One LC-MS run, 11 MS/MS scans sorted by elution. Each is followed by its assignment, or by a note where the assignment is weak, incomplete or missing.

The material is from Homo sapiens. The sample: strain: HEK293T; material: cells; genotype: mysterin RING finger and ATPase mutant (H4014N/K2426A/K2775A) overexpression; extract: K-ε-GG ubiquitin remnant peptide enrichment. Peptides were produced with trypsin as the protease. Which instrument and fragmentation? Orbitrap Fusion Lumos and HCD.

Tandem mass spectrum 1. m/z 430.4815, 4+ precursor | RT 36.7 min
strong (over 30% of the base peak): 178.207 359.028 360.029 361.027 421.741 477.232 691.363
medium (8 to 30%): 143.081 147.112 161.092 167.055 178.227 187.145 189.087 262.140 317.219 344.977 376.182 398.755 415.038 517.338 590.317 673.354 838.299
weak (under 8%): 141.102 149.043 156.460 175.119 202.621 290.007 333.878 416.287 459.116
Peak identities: 147.11 -> y1, 262.14 -> y2, 376.18 -> y3, 477.23 -> y4, 590.32 -> y5, 691.36 -> y6, 189.09 -> b2, 673.35 -> y6-H2O, 161.09 -> a2
Candidates, best first:
  STGK[+114.0429]ANK[+114.0429]ITITNDK (very likely, 85%)
Modifications: a diglycine remnant of ubiquitin on K4 and a diglycine remnant of ubiquitin on K7; Elemental formula: C70H123N23O27; Calculated monoisotopic mass: 1717.8959 Da; Precursor mass error: +0.6 ppm

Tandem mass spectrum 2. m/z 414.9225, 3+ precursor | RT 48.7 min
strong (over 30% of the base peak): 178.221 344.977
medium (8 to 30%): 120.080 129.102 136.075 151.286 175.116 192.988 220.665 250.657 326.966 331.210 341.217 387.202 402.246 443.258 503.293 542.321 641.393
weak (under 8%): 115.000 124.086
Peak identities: 175.12 -> y1, 331.21 -> y3, 402.25 -> y4, 503.29 -> y5, 443.26 -> b3, 542.32 -> b4, 641.39 -> b5
Candidates, best first:
  SK[+114.0429]IVVVTAGVR (near certain, 99%)
Modifications: a diglycine remnant of ubiquitin on K2; Elemental formula: C54H99N17O16; Calculated monoisotopic mass: 1241.7456 Da; Precursor mass error: +0.1 ppm; Taxon: Homo sapiens

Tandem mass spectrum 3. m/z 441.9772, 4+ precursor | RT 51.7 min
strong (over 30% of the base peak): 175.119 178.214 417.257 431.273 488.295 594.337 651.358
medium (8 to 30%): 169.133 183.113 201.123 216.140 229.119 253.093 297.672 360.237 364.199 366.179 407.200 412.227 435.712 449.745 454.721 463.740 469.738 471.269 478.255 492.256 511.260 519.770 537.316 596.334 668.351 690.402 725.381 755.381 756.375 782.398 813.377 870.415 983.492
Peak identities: 175.12 -> y1, 417.26 -> y2, 488.30 -> y3, 651.36 -> y4, 782.40 -> y5, 229.12 -> b2, 366.18 -> b3, 755.38 -> b5, 870.42 -> b6, 435.71 -> b6²⁺, 983.49 -> b7, 492.26 -> b7²⁺, 471.27 -> y3-NH3, 201.12 -> a2, 253.09 -> internal DH
Candidates, best first:
  LDHK[+114.0429]FDLMYAK[+114.0429]R (very likely, 85%)
Modifications: a diglycine remnant of ubiquitin on K4 and a diglycine remnant of ubiquitin on K11; Elemental formula: C78H121N23O22S; Calculated monoisotopic mass: 1763.8777 Da; Precursor mass error: +1.1 ppm

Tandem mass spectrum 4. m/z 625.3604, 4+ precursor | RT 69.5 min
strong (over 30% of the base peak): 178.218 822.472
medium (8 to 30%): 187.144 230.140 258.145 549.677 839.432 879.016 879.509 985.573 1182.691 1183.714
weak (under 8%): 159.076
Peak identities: 1182.69 -> y8, 822.47 -> y12²⁺, 879.02 -> y13²⁺, 985.57 -> y16²⁺, 258.15 -> b3, 879.51 -> y13²⁺ isotope
Candidates, best first:
  GVTIASGGVLPNIHPELLAK[+114.0429]K[+114.0429]R (long shot, 35%)

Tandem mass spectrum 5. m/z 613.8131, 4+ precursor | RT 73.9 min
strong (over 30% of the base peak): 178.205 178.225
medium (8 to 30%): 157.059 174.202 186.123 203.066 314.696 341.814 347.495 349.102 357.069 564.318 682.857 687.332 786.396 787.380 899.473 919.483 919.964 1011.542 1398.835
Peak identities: 687.33 -> y6, 786.40 -> y7, 899.47 -> y8, 919.48 -> y14²⁺, 1011.54 -> y16²⁺, 203.07 -> b2
Candidates, best first:
  SDVEAIFSK[+114.0429]YGK[+114.0429]IVGC[+57.0215]SVHK (long shot, 35%)

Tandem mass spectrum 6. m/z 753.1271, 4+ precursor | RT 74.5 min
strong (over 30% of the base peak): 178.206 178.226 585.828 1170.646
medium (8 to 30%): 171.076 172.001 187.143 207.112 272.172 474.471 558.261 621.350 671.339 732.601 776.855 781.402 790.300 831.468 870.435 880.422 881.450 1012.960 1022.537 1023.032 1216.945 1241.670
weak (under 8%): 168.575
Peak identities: 831.47 -> y8, 1170.65 -> y10, 585.83 -> y10²⁺, 1241.67 -> y11, 621.35 -> y11²⁺, 558.26 -> b4, 671.34 -> b5, 870.44 -> b7, 171.08 -> b2-NH3²⁺
Candidates, best first:
  DK[+114.0429]EAIQAYSESLMTSAPK[+114.0429]GSVLQEAK (long shot, 35%)

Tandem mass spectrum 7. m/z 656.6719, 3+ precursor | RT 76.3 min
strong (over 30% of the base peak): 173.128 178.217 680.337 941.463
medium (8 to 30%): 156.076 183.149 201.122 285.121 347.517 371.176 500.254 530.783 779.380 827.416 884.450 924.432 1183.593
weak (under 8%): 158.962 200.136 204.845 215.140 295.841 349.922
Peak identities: 156.08 -> y1, 285.12 -> y2, 680.34 -> y6, 827.42 -> y7, 941.46 -> y8, 1183.59 -> y9, 779.38 -> y12²⁺, 884.45 -> y14²⁺, 201.12 -> b2, 924.43 -> y8-NH3, 173.13 -> a2, 215.14 -> internal TL, 371.18 -> internal PIC[+57.0215]
Candidates, best first:
  SIPIC[+57.0215]TLK[+114.0429]NFPNAIEH (near certain, 99%)
Modifications: carbamidomethylation on C5 and a diglycine remnant of ubiquitin on K8; Elemental formula: C87H138N24O26S; Calculated monoisotopic mass: 1966.9935 Da; Precursor mass error: +0.2 ppm; Taxon: Homo sapiens

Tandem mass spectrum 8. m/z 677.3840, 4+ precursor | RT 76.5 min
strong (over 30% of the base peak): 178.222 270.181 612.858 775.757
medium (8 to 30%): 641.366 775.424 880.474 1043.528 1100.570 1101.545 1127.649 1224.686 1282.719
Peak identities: 1127.65 -> y10, 612.86 -> y11²⁺, 641.37 -> y12²⁺, 775.42 -> y20³⁺, 270.18 -> b3, 775.76 -> y20³⁺ isotope
Candidates, best first:
  VGIIPPK[+114.0429]GC[+57.0215]LLYGPPGTGK[+114.0429]TLLAR (long shot, 35%)

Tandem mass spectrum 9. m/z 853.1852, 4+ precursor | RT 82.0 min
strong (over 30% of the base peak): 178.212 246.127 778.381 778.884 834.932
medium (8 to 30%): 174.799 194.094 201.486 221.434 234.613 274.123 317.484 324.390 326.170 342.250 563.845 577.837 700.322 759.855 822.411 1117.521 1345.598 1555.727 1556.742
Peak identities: 1117.52 -> y11, 1345.60 -> y13, 778.38 -> y15²⁺, 834.93 -> y16²⁺, 274.12 -> b2, 700.32 -> b11-NH3²⁺, 246.13 -> a2, 326.17 -> internal PLD, 778.88 -> y15²⁺ isotope
Candidates, best first:
  C[+57.0215]LEN[+0.9840]GNLK[+114.0429]EKDILVLPLDLTDTGSHEAATK (toss-up, 50%)
  C[+57.0215]LENGN[+0.9840]LK[+114.0429]EKDILVLPLDLTDTGSHEAATK (long shot, 10%)

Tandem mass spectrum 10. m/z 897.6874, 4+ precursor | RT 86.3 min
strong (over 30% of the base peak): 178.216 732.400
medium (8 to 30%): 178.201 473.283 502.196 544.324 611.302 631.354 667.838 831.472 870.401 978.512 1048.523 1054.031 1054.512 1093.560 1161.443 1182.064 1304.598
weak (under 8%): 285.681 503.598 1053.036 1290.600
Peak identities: 473.28 -> y4, 544.32 -> y5, 631.35 -> y6, 732.40 -> y7, 831.47 -> y8, 1093.56 -> y10, 611.30 -> b11²⁺, 667.84 -> b12²⁺, 1304.60 -> b23²⁺, 502.20 -> internal PSAMD
Candidates, best first:
  VHLAEK[+114.0429]GDGAELIWDKDDPSAMDFVTSAANLR via the M+2 peak (likely, 75%)
  VHLAEKGDGAELIWDK[+114.0429]DDPSAMDFVTSAANLR via the M+2 peak (long shot, 15%)
Taxon: Homo sapiens

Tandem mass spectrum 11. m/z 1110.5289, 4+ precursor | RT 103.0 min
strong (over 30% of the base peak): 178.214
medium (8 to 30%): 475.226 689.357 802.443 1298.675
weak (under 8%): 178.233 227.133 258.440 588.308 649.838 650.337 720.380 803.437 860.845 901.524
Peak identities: 475.23 -> y4, 588.31 -> y5, 689.36 -> y6, 802.44 -> y7, 901.52 -> y8, 1298.68 -> y12, 649.84 -> y12²⁺, 720.38 -> b6, 650.34 -> y12²⁺ isotope
Candidates, best first:
  LC[+57.0215]YVALDFENEM[+15.9949]ATAASSSSLEK[+114.0429]SYELPDGQVITIGNER via the M+1 peak (toss-up, 55%)